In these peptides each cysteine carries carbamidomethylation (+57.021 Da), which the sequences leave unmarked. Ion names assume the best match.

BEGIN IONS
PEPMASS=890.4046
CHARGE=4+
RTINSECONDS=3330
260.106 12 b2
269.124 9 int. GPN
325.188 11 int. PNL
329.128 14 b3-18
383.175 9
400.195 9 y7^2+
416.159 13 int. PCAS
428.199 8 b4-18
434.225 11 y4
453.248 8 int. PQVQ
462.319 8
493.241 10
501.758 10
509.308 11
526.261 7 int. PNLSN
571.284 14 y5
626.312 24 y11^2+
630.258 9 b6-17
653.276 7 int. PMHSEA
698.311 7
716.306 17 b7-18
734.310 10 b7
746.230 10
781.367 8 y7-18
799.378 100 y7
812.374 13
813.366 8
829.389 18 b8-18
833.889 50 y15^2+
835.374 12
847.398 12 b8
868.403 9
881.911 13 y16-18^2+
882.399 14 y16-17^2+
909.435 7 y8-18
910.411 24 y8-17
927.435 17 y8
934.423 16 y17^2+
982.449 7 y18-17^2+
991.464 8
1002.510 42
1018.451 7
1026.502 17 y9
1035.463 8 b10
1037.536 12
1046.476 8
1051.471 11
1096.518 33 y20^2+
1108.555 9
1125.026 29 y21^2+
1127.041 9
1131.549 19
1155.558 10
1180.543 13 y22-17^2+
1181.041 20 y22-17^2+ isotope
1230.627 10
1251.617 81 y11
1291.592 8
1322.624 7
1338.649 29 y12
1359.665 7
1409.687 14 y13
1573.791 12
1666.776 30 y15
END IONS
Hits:
1. QMSVNSSIMGM(ox)QGPNLSNPCASPQVQPMHSEAK [90%]
2. QMSVNSSIM(ox)GMQGPNLSNPCASPQVQPMHSEAK [5%]
Localization is not certain.
Precursor error: +1.8 ppm; Share of listed intensity explained: 72%; Source protein: Cyclic AMP-responsive element-binding protein 5 (CREB5, Q02930); Residues: 201-233; Protein's organism: Homo sapiens

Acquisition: Source organism: Homo sapiens. Experimental condition: strain: U2OS; treatment: hydroxyurea; time: 24 h; extract: His10-SUMO-2 conjugate purification (denaturing). Protease: trypsin. Fragmented by HCD.